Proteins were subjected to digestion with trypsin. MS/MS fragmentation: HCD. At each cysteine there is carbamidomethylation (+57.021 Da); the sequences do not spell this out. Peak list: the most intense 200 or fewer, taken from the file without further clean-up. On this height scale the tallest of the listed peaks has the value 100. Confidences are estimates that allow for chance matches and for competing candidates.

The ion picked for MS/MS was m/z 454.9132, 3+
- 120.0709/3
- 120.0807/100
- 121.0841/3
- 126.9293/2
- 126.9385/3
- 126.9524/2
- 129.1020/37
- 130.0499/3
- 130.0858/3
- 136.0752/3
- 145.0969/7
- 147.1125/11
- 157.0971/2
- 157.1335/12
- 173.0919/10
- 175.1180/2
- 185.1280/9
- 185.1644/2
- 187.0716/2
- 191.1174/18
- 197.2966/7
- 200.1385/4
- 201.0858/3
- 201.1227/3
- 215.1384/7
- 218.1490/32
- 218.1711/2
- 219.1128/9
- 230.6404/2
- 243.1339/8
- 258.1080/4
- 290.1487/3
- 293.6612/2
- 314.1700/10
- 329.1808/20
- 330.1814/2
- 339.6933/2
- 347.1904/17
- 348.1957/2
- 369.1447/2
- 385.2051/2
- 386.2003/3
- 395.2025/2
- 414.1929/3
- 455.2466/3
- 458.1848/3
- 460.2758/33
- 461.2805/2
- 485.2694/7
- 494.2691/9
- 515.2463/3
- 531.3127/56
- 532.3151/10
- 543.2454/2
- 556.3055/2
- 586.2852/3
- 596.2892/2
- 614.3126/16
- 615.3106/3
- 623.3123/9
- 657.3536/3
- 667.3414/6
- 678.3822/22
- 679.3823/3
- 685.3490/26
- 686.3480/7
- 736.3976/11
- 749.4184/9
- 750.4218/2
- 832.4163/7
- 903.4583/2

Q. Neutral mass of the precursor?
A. Applying (m/z − 1.00728) × 3 yields 1361.718 Da.

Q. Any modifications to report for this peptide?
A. No, none to report.

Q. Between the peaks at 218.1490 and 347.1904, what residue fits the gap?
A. The peaks are 129.0414 apart, matching glutamate (E) with residue mass 129.0426.

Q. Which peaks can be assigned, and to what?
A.
- immonium F, 120.0807
- immonium F M+1, 121.0841
- y1-H2O, 129.1020
- y1-NH3, 130.0858
- y1, 147.1125
- internal-AI-CO, 157.1335
- internal-EA-CO, 173.0919
- internal-AI, 185.1280
- internal-GE, 187.0716
- internal-AF-CO, 191.1174
- y2-H2O, 200.1385
- internal-EA, 201.0858
- y2-NH3, 201.1227
- internal-IE-CO, 215.1384
- y2, 218.1490
- internal-AF, 219.1128
- y4^2, 230.6404
- internal-IE, 243.1339
- internal-GEA, 258.1080
- internal-AFA, 290.1487
- internal-AIE, 314.1700
- y3-H2O, 329.1808
- y3-H2O M+1, 330.1814
- y6^2, 339.6933
- y3, 347.1904
- y3 M+1, 348.1957
- internal-AIEA, 385.2051
- internal-KGEA, 386.2003
- y4, 460.2758
- y4 M+1, 461.2805
- b5, 485.2694
- y5, 531.3127
- y5 M+1, 532.3151
- b6, 614.3126
- b6 M+1, 615.3106
- a7, 657.3536
- b7-H2O, 667.3414
- y6, 678.3822
- y6 M+1, 679.3823
- b7, 685.3490
- b7 M+1, 686.3480
- y7, 749.4184
- y7 M+1, 750.4218
- b8, 832.4163
- b9, 903.4583

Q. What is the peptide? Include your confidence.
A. VKGEAEAFAIEAK
Chance of being right: 99%

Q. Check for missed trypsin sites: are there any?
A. Yes, 1; the enzyme did not cut after K2.